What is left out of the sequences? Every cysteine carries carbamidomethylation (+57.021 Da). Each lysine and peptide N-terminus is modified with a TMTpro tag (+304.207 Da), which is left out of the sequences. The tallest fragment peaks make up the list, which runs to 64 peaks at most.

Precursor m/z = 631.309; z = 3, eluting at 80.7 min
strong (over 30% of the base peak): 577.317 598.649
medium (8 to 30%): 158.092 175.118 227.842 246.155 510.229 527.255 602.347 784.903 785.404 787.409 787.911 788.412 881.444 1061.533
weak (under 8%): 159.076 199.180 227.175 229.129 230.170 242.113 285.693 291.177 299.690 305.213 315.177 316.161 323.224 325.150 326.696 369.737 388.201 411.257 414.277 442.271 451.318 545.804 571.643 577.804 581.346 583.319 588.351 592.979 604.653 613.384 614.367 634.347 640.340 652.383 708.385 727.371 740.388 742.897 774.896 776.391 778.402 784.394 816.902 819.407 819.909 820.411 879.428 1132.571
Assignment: HRAPM(+15.99)PGSLPDS(+79.97)AR
Posterior probability: 99%
Runners-up: -
Mods: oxidation on M5 and phosphorylation on S12
Share of listed intensity explained: 43%
Cleavages seen: 7 of 13
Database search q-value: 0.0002
Protein: KAT8 regulatory NSL complex subunit 1 (KANSL1, Q7Z3B3)
Order not shown by the fragments: A3-S8, P10-D11
Matched peaks: 158.092 = y(1)-NH3, 175.118 = y(1), 229.129 = y(2)-NH3, 242.113 = internal-PGS, 246.155 = y(2), 291.177 = b(2)-NH3^2+, 299.690 = b(2)^2+, 305.213 = cleaved tag, 315.177 = y(3)-H3PO4, 326.696 = b(3)-NH3^2+, 414.277 = a(1), 442.271 = b(1), 527.255 = y(5)-H3PO4, 577.804 = b(8)^2+, 581.346 = b(2)-NH3, 598.649 = parent-H3PO4^3+, 634.347 = b(9)^2+, 640.340 = y(6)-H3PO4, 652.383 = b(3)-NH3, 727.371 = y(7)-H3PO4, 740.388 = b(11)^2+, 774.896 = b(12)-H3PO4^2+, 784.394 = y(8)-H3PO4, 881.444 = y(9)-H3PO4

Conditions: Sample: Homo sapiens. Sample conditions: method: TMTpro 18-plex, Orbitrap HCD MS2. Digestion protease: trypsin. Fragmentation | HCD.